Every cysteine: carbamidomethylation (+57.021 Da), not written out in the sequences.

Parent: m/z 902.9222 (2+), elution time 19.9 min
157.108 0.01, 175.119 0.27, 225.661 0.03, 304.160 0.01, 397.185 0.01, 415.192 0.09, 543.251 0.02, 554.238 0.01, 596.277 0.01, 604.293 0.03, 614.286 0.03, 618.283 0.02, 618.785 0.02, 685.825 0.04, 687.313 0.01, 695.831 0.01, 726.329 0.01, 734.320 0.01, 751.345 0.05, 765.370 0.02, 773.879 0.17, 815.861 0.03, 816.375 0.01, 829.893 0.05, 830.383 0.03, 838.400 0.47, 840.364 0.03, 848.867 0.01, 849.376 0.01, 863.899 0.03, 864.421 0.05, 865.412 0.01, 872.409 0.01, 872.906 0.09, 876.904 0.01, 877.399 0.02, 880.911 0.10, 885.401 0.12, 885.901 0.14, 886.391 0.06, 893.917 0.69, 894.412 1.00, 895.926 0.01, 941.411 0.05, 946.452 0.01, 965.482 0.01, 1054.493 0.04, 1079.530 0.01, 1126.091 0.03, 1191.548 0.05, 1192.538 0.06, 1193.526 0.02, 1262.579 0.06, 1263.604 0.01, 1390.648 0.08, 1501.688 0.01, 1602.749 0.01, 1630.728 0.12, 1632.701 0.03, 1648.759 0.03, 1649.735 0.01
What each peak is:
175.119 → y1+
304.160 → y2+
726.329 → y5+
840.364 → y6+
941.411 → y7+
1054.493 → y8+
1191.548 → y9+
596.277 → y9++
1262.579 → y10+
1390.648 → y11+
695.831 → y11++
773.879 → y12++
838.400 → y13++
415.192 → b3+
543.251 → b4+
614.286 → b5+
751.345 → b6+
864.421 → b7+
965.482 → b8+
1079.530 → b9+
604.293 → b10++
685.825 → b11++
1501.688 → b12+
1630.728 → b13+
815.861 → b13++
157.108 → y1-H2O+
687.313 → y11-NH3++
765.370 → y12-NH3++
829.893 → y13-NH3++
397.185 → b3-H2O+
734.320 → b6-NH3+
893.917 → p-H2O++
894.412 → p-NH3++
Putative IDs:
1. EERQAHLTNQYMQ[Deamidated]R: very high, 99%
Mods: deamidation on Q13
Chemical formula: C74H117N25O26S
Calculated monoisotopic mass: 1803.8322 Da
Cleavages seen: 13 of 13
Observed mass: 1803.830 Da
Residues the ladder does not order: none

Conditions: The sample comes from Homo sapiens. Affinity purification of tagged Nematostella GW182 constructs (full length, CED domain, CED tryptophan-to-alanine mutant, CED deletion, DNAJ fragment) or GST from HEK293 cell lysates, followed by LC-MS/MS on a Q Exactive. Experimental condition: strain: HEK293; material: cells; method: affinity purification LC-MS/MS, Q Exactive. The proteins underwent trypsin digestion. Fragmentation by HCD.